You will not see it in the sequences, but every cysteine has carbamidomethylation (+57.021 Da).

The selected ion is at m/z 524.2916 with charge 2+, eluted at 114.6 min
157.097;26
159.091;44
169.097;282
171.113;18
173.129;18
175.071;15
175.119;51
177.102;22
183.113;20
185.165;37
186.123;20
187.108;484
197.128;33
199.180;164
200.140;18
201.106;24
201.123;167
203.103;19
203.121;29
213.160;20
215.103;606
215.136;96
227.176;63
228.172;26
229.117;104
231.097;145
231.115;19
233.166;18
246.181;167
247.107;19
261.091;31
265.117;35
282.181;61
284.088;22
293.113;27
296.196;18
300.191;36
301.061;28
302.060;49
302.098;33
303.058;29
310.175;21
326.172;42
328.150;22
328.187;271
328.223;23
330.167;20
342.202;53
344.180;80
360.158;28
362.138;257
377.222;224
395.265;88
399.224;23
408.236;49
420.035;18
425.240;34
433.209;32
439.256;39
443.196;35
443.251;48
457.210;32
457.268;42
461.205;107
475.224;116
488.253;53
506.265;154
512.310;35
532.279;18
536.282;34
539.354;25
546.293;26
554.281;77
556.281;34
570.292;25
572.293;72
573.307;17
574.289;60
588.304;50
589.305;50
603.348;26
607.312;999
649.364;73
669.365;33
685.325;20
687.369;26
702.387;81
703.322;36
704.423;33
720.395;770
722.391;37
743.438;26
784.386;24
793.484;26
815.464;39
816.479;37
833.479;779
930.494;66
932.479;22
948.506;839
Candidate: VDLLTEMVK (confidence 99%)
Mods: none; Elemental formula: C46H82N10O15S; Precursor mass error: +0.4 ppm; Intensity explained: 76%; Organism: Aquifex aeolicus; Order not fixed by the main ion series: V8-K9
Fragment ions: 187.108 a2 | 199.180 LL-CO internal | 201.123 DL-CO internal | 203.103 TE-CO internal | 203.121 MV-CO internal | 215.103 b2 | 227.176 LL internal | 228.172 y2-H2O | 229.117 DL internal | 231.097 TE internal | 231.115 MV internal | 246.181 y2 | 261.091 EM internal | 300.191 a3 | 310.175 b3-H2O | 326.172 LTE-H2O internal | 328.187 b3 | 328.223 LLT internal | 342.202 DLL internal | 344.180 LTE internal | 360.158 EMV internal | 362.138 TEM internal | 377.222 y3 | 408.236 y7-H2O 2+ | 443.251 DLLT internal | 457.268 LLTE internal | 461.205 TEMV internal | 475.224 LTEM internal | 488.253 y4-H2O | 506.265 y4 | 589.305 y5-H2O | 607.312 y5 | 702.387 y6-H2O | 720.395 y6 | 784.386 b7-H2O | 815.464 y7-H2O | 833.479 y7 | 930.494 y8-H2O | 948.506 y8

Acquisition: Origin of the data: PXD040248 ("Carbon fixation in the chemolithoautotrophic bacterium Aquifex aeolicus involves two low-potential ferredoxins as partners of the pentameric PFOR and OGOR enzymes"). The sample is from Aquifex aeolicus. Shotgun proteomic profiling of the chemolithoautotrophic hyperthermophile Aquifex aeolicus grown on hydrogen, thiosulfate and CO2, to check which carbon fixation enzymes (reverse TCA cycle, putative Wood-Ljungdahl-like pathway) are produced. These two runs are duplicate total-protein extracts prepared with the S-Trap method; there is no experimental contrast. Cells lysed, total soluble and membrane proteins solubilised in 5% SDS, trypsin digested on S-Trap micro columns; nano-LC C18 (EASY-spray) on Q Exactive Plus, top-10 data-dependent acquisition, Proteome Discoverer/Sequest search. The proteins had been digested by trypsin. Note that fragmentation was by HCD.